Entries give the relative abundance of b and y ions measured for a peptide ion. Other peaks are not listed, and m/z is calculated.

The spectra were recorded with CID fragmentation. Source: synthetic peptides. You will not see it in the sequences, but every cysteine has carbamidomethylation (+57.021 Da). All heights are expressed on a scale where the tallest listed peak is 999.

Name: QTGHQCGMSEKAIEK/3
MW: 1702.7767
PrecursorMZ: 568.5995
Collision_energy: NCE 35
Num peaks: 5
402.727 333 y7++
640.802 999 y11++
737.842 999 y13++
779.343 999 b14++
804.446 666 y7

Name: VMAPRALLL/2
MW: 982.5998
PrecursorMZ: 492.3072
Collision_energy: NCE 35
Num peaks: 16
231.116 430 b2
245.186 130 y2
302.153 170 b3
341.734 20 y6++
370.218 40 b7++
377.253 200 y7++
426.760 300 b8++
442.773 50 y8++
555.307 20 b5
585.408 10 y5
626.344 20 b6
682.461 679 y6
739.428 270 b7
753.498 999 y7
852.512 340 b8
884.539 60 y8

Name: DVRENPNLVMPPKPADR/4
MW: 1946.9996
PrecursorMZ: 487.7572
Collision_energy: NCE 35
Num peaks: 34
175.119 20 y1
215.103 20 b2
229.622 20 y4++
260.817 20 y7+++
304.497 50 y8+++
307.648 20 b5++
337.520 20 y9+++
342.195 10 y6++
356.175 30 b6++
371.204 10 b3
375.215 20 y10+++
390.722 300 y7++
413.196 220 b7++
445.580 999 y12+++
456.242 979 y8++
458.236 50 y4
469.738 250 b8++
497.598 110 b13+++
500.246 10 b4
505.776 579 y9++
519.272 80 b9++
526.608 10 y14+++
553.628 10 b15+++
562.318 420 y10++
578.642 80 y15+++
584.793 50 b10++
586.331 30 y5
611.665 40 y16+++
614.289 290 b5
619.340 70 y11++
667.866 20 y12++
683.383 20 y6
825.385 30 b7
938.469 10 b8

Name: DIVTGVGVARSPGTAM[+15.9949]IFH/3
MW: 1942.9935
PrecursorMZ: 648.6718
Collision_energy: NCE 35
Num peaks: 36
229.118 100 b2
303.145 10 y2
328.187 90 b3
396.689 10 y7++
429.234 80 b4
445.215 120 y8++
484.780 90 b10++
486.256 60 b5
488.731 40 y9++
528.296 80 b11++
563.265 30 y4
566.782 210 y10++
576.822 40 b12++
585.324 260 b6
602.301 340 y11++
605.333 70 b13++
634.302 110 y5
642.346 10 b7
655.857 10 b14++
680.346 969 y13++
691.375 20 b15++
729.880 190 y14++
735.349 20 y6
741.414 130 b8
758.390 480 y15++
764.893 30 b16++
792.371 30 y7
808.914 959 y16++
812.451 80 b9
821.435 20 b17++
858.448 999 y17++
889.424 110 y8
894.969 30 b18++
968.552 20 b10
976.456 80 y9
1055.584 50 b11

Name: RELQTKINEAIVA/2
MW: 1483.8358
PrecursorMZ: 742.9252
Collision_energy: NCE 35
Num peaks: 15
286.151 40 b2
399.235 80 b3
429.258 360 y8++
492.285 80 b8++
527.294 400 b4
556.807 200 b9++
592.325 240 b10++
628.341 360 b5
648.867 999 b11++
698.401 999 b12++
756.436 200 b6
869.520 400 b7
983.563 120 b8
1112.606 80 b9
1183.643 40 b10

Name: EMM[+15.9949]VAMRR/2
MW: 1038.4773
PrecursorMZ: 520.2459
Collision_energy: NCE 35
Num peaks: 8
175.119 200 y1
261.090 400 b2
408.126 400 b3
455.725 999 y7++
507.194 200 b4
632.366 400 y5
779.401 400 y6
910.442 200 y7

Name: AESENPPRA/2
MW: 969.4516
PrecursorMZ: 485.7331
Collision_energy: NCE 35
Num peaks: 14
201.087 180 b2
277.656 20 y5++
288.119 40 b3
343.209 60 y3
385.693 120 y7++
417.162 120 b4
440.262 999 y4
441.209 460 b8++
450.215 70 y8++
531.205 400 b5
554.305 300 y5
628.257 30 b6
683.347 50 y6
770.379 460 y7

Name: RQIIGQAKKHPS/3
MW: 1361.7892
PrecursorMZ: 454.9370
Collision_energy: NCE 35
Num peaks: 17
203.103 999 y2
234.632 91 y4++
285.167 45 b2
334.198 91 y6++
340.162 136 y3
398.251 182 b3
426.738 227 y8++
468.257 45 y4
511.335 318 b4
512.325 681 b9++
568.357 272 b5
580.854 681 b10++
596.352 136 y5
667.389 91 y6
696.415 136 b6
767.452 136 b7
895.547 182 b8

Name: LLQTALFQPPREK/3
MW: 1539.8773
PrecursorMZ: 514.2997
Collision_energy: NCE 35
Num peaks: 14
227.175 110 b2
313.685 10 y5++
355.234 30 b3
377.714 10 y6++
451.248 70 y7++
456.282 10 b4
507.790 110 y8++
527.319 20 b5
543.309 80 y9++
593.833 290 y10++
626.362 40 y5
640.403 60 b6
657.862 999 y11++
714.404 80 y12++

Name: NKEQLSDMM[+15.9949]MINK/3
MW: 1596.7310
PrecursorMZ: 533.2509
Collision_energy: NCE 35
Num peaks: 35
186.598 70 b3++
187.624 90 y3++
243.145 220 b2
250.627 30 b4++
253.144 50 y4++
261.156 559 y2
307.169 80 b5++
326.661 140 y5++
350.685 320 b6++
372.188 160 b3
374.240 290 y3
392.182 280 y6++
408.198 270 b7++
449.695 350 y7++
473.719 599 b8++
493.211 410 y8++
500.246 380 b4
505.280 999 y4
547.236 290 b9++
549.753 110 y9++
612.757 400 b10++
613.330 599 b5
652.316 599 y5
669.299 679 b11++
678.304 160 y11++
700.362 290 b6
726.320 519 b12++
742.351 360 y12++
783.356 160 y6
815.389 240 b7
898.383 210 y7
946.430 80 b8
985.415 80 y8
1093.465 30 b9
1224.506 20 b10

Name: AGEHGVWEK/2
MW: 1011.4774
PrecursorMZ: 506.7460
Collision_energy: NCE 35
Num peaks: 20
147.113 80 y1
226.598 50 b5++
258.108 190 b3
276.155 120 y2
369.172 50 b7++
378.195 909 y6++
395.167 340 b4
433.693 529 b8++
442.717 270 y7++
452.189 130 b5
462.235 450 y3
471.227 979 y8++
551.257 390 b6
561.303 120 y4
618.325 999 y5
737.337 420 b7
755.383 519 y6
866.379 919 b8
884.426 210 y7
941.448 20 y8